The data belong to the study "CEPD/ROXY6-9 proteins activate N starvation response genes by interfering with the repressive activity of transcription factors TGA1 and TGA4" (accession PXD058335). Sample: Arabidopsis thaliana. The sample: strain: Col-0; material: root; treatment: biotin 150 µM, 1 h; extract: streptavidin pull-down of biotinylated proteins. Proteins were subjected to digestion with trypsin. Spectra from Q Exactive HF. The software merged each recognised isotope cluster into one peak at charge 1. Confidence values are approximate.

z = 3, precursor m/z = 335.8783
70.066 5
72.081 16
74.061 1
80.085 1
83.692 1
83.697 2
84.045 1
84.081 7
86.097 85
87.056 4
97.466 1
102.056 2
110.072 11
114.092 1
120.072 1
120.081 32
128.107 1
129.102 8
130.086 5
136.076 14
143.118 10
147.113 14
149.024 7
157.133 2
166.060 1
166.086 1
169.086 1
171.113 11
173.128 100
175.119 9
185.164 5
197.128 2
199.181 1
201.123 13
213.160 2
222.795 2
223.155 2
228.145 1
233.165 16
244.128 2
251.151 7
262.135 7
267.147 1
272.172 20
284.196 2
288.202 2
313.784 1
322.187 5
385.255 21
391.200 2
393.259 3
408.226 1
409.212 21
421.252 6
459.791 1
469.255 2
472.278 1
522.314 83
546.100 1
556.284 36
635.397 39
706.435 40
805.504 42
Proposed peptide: SLVALHIPR
Confidence: 0.99
Molecular formula: C46H80N14O11
Calculated monoisotopic mass: 1004.6131 Da
Mass error: -0.0 ppm
Intensity explained: 70%
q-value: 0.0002
Measured neutral mass: 1004.613 Da
Order not shown by the fragments: S1-L2
Explained peaks:
y1+	175.12
y2+	272.17
y3+	385.26
y4+	522.31
y5+	635.40
y6+	706.44
y7+	805.50
b2+	201.12
a2+	173.13
int. VA-CO	143.12
int. VA	171.11
int. LV-CO	185.16
int. LV	213.16
int. LH-CO	223.16
int. LH	251.15
int. LVA	284.20
int. ALH	322.19
Imm-P	70.07
Imm-V	72.08
Imm-L/I	86.10
Imm-H	110.07